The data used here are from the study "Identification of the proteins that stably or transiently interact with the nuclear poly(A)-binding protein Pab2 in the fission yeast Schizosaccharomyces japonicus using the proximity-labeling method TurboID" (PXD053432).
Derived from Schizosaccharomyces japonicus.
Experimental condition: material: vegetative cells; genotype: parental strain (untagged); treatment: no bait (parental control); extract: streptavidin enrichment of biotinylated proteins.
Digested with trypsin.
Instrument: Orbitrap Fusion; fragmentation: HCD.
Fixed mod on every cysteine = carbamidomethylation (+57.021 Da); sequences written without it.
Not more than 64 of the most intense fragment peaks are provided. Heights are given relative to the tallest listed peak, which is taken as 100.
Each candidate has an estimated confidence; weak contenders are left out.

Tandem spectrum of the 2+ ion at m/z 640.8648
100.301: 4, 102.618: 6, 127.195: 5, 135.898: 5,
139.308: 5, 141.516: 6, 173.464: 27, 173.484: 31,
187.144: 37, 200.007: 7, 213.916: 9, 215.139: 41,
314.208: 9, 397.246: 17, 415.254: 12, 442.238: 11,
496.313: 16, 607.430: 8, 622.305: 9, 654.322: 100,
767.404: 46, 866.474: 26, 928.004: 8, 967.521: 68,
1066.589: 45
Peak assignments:
| m/z | ion |
|---|---|
| 442.238 | y4 |
| 654.322 | y6 |
| 767.404 | y7 |
| 866.474 | y8 |
| 967.521 | y9 |
| 1066.589 | y10 |
| 215.139 | b2 |
| 314.208 | b3 |
| 415.254 | b4 |
| 397.246 | b4-H2O |
| 496.313 | b5-H2O |
| 187.144 | a2 |
Match: TIVTVIPDSAHK
Confidence: secure, 99%
Modified residues: none
Molecular formula: C57H97N15O18
Monoisotopic mass: 1279.7136 Da
Mass error: +1.1 ppm
Share of listed intensity explained: 77%
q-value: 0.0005
Protein match: Cysteine synthase 1 (cys11, B6JW15)
Protein positions: 308-319
Protein's organism: Schizosaccharomyces japonicus